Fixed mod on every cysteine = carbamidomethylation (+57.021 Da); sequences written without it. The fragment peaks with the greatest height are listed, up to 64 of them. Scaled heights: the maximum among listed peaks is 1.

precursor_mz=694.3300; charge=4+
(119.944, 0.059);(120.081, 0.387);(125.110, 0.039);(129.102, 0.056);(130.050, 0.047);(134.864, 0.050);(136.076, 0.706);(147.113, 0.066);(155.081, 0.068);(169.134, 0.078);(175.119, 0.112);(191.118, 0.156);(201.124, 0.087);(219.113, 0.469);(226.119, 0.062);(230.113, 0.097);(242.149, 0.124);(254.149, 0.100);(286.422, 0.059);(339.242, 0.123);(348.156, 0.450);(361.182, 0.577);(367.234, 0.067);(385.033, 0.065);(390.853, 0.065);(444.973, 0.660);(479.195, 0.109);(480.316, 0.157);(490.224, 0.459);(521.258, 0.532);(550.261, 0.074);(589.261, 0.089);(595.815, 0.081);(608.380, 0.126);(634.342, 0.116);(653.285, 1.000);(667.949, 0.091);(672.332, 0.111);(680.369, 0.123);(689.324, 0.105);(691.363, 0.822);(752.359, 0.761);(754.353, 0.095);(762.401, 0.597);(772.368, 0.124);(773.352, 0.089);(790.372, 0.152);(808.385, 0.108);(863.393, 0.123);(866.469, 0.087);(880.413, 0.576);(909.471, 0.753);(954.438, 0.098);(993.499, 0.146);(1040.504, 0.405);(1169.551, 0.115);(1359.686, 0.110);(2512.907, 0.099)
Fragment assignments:
- y1 +K, 147.113
- y5, 521.258
- y6 +I, 634.342
- y7 +G, 691.363
- y8 +A, 762.401
- y9 +F, 909.471
- y10 +M, 1040.504
- y11 +E, 1169.551
- y1-H2O, 129.102
- a3, 230.113
- internal AGI, 242.149
- internal FAE, 348.156
- internal FAEM, 479.195
- immonium F, 120.081
Assignment: ADAIFSQ(deam)ERDPRFAEMFAGISASEK - 0.75; alternatively ADAIFSQERDPRFAEMFAGISASEK isolated at M+1 - 0.10
Protein match: Aryl hydrocarbon receptor nuclear translocator 2 (ARNT2, Q9HBZ2)
Taxon: Homo sapiens
Observed mass: 2773.291 Da

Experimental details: Origin (species): Homo sapiens. Digestion of the proteins employed trypsin. Fragmentation = HCD.